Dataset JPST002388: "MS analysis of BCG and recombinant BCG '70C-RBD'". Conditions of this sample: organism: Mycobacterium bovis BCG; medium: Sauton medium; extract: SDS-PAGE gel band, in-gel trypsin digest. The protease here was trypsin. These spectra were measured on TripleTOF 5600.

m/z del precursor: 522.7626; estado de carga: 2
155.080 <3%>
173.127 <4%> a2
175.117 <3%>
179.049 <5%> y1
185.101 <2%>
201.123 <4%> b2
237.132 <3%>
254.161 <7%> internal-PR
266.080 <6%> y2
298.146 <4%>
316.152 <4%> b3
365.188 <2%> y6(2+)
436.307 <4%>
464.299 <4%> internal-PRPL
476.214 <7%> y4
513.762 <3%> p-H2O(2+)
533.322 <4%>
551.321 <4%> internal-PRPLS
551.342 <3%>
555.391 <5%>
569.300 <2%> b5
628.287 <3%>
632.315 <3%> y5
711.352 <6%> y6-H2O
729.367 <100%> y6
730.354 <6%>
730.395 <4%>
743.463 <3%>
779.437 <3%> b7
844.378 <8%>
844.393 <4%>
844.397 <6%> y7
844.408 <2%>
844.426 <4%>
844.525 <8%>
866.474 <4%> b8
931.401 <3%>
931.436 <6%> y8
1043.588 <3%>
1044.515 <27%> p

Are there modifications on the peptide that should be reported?
Yes, the peptide is modified: carbamidomethylation on C9.

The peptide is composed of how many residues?
It has 9 residues.

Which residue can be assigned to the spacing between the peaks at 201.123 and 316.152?
The gap equals 115.029 and corresponds to aspartate (D), which has a residue mass of 115.027.

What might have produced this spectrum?
LSDPRPLSC(cam) (prob. 90%)